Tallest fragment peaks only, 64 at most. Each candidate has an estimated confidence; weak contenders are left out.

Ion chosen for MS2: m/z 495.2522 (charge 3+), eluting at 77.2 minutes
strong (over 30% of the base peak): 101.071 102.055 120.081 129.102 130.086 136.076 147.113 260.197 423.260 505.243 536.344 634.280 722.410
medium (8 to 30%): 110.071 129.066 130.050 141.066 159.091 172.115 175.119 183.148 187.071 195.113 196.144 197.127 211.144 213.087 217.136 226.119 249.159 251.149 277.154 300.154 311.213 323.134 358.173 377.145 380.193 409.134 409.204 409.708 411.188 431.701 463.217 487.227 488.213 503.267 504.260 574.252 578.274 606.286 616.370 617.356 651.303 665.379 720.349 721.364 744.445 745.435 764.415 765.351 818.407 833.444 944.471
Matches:
1) KNDFEQGELYLK (high)
Modifications: none
Elemental formula: C67H102N16O22
Organism: Mus musculus
Interpreted peaks:
y1+	147.11
y2+	260.20
y3+	423.26
y4+	536.34
y5+	665.38
y6+	722.41
b3+	358.17
b4+	505.24
b5+	634.28
y1-H2O+	129.10
y1-NH3+	130.09
y7-NH3+	833.44
b2-NH3+	226.12
b4-H2O+	487.23
b4-NH3+	488.21
a5+	606.29
int. GE	187.07
int. LY-CO	249.16
int. LY	277.15
int. GEL	300.15
int. NDF	377.15
int. GELY	463.22
Q immonium	101.07
E immonium	102.06
F immonium	120.08
Y immonium	136.08

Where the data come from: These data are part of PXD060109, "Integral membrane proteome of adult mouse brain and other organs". Sample: Mus musculus. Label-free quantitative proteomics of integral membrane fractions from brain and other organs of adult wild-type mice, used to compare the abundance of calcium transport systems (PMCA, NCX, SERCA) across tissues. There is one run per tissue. Sample details: genotype: wild type; material: heart; extract: integral membrane fraction (carbonate-extracted); time: adult. Digestion protease: trypsin.